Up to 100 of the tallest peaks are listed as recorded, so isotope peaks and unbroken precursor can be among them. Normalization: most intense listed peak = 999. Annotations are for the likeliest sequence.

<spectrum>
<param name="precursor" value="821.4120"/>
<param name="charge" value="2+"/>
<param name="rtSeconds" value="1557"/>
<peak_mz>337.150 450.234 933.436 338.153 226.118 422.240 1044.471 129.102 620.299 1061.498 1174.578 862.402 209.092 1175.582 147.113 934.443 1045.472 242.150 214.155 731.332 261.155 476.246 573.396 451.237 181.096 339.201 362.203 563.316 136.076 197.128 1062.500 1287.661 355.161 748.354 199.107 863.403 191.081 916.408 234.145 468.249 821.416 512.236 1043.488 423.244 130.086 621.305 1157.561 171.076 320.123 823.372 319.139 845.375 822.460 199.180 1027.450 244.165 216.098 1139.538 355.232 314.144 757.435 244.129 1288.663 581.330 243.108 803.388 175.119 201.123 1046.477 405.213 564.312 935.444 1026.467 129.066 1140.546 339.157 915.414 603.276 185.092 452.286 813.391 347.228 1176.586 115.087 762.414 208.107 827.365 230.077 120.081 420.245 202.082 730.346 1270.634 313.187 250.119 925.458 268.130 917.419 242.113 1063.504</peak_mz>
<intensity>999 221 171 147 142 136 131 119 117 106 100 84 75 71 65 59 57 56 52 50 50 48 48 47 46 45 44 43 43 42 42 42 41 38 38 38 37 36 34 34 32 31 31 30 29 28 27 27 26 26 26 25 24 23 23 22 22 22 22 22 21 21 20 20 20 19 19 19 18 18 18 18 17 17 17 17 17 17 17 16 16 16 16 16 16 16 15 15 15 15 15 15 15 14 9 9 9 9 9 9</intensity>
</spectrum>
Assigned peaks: y1-H2O = 129.10, y1-NH3 = 130.09, y1 = 147.11, a2 = 199.11, int SN = 202.08, b2-H2O = 209.09, int QL-CO = 214.16, int NT = 216.10, int PQ = 226.12, int QL = 242.15, int NQ = 243.11, y2-NH3 = 244.13, y2 = 261.16, int LQA = 313.19, int QAN = 314.14, b3-H2O = 337.15, b3-H2O 13C = 338.15, b3-H2O 13C2 = 339.16, int PQL = 339.20, b3 = 355.16, int QLL = 355.23, y3 = 362.20, b4-H2O = 450.23, b4-H2O 13C = 451.24, int PQLL = 452.29, b4 = 468.25, y4 = 476.25, b5-H2O = 563.32, b5 = 581.33, y6-NH3 = 603.28, y6 = 620.30, y6 13C = 621.31, y7-H2O = 730.35, y7-NH3 = 731.33, y7 = 748.35, b7-H2O = 762.41, p++ = 821.42, y8-NH3 = 845.38, y8 = 862.40, y8 13C = 863.40, y9-NH3 = 916.41, y9-NH3 13C = 917.42, y9 = 933.44, y9 13C = 934.44, y9 13C2 = 935.44, y10-H2O = 1043.49, y10-NH3 = 1044.47, y10-NH3 13C = 1045.47, y10-NH3 13C2 = 1046.48, y10 = 1061.50, y10 13C = 1062.50, y10 13C2 = 1063.50, y11-NH3 = 1157.56, y11 = 1174.58, y11 13C = 1175.58, y11 13C2 = 1176.59, y12-NH3 = 1270.63, y12 = 1287.66, y12 13C = 1288.66
Best hit: EPQLLQANQGSNTNK - 0.99
Formula: C67H112N22O26
Monoisotopic mass: 1640.8118 Da
Share of listed intensity explained: 79%
Bond coverage: 11 of 14
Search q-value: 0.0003
Taxon: Saccharomyces cerevisiae
Observed mass: 1640.809 Da

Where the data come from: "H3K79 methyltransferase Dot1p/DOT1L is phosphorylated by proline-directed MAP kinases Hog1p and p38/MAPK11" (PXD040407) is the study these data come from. Species sampled: Saccharomyces cerevisiae. The sample: material: purified Dot1p protein (gel band). Digest: trypsin. Which instrument? Q Exactive HF.